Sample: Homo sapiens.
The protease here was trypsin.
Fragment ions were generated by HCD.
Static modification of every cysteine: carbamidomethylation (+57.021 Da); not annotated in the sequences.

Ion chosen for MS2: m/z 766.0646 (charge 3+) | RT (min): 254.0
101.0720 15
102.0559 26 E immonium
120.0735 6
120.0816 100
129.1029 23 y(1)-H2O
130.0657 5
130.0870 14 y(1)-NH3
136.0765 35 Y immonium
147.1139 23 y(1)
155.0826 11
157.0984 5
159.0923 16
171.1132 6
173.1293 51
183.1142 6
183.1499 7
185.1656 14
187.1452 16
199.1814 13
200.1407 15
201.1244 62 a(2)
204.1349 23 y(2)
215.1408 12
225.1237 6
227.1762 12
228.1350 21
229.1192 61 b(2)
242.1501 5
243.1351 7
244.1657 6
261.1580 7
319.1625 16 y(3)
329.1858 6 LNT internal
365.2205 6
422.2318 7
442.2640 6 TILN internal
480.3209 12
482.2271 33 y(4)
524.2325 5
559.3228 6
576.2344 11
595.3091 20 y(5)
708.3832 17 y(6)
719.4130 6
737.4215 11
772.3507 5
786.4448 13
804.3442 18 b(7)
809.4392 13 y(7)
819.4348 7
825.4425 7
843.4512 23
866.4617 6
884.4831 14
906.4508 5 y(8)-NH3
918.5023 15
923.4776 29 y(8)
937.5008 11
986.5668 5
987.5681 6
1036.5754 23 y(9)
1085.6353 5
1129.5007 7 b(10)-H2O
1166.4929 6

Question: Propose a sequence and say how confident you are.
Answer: VELSMEDIETILNTLIYDGK
Chance of being right: 99%

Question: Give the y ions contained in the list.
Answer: y1, y2, y3, y4, y5, y6, y7, y8 and y9.

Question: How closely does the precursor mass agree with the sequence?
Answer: Taking 766.0591 as the calculated m/z, the error equals +7.1 ppm.

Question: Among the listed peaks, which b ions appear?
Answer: b2 and b7.

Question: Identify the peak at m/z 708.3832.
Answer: The ion y(6) accounts for m/z 708.3832: the last 6 residues (LIYDGK), charge 1+.